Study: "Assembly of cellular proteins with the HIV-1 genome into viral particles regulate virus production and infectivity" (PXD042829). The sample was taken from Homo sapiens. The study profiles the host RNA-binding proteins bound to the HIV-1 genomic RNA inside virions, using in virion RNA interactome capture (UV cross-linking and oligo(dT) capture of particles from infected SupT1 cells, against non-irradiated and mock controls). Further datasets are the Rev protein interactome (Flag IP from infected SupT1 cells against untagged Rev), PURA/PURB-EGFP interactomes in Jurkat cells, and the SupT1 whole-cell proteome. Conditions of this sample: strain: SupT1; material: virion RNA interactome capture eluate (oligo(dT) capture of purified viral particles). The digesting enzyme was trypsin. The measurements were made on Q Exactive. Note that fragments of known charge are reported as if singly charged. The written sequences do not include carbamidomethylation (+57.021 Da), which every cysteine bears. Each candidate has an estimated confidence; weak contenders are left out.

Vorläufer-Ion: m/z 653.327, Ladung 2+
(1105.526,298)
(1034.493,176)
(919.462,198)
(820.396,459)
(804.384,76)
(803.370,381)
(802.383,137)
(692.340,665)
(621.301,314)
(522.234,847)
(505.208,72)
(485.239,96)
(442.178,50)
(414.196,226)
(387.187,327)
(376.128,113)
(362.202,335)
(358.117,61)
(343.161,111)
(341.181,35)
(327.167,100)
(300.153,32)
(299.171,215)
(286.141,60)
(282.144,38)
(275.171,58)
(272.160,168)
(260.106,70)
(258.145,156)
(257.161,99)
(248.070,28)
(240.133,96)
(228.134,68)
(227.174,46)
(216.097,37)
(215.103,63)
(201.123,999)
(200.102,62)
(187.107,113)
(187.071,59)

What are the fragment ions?
* 275.171 = y2 +QK
* 362.202 = y3 +S
* 522.234 = y4 +C
* 621.301 = y5 +V
* 692.340 = y6 +A
* 820.396 = y7 +Q
* 919.462 = y8 +V
* 1034.493 = y9 +D
* 1105.526 = y10 +A
* 201.123 = b2 +SL
* 272.160 = b3 +A
* 387.187 = b4 +D
* 257.161 = y2-18
* 258.145 = y2-17
* 505.208 = y4-17
* 802.383 = y7-18
* 803.370 = y7-17
* 187.071 = AD internal
* 187.107 = DV-28 internal
* 200.102 = QA internal
* 215.103 = DV internal
* 216.097 = SQ internal
* 228.134 = VQ internal
* 248.070 = CS internal
* 260.106 = VC internal
* 286.141 = ADV internal
* 299.171 = VQA internal
* 300.153 = LAD internal
* 343.161 = DVQ internal
* 358.117 = CSQ-18 internal
* 376.128 = CSQ internal
* 414.196 = ADVQ internal

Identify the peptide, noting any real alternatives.
SLADVQAVCSQK
ID confidence: very strong, 99%

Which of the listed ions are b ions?
b2, b3 and b4.

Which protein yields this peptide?
Ribonuclease pancreatic (RNASE1, P61823, Bos taurus), residues 76 to 87.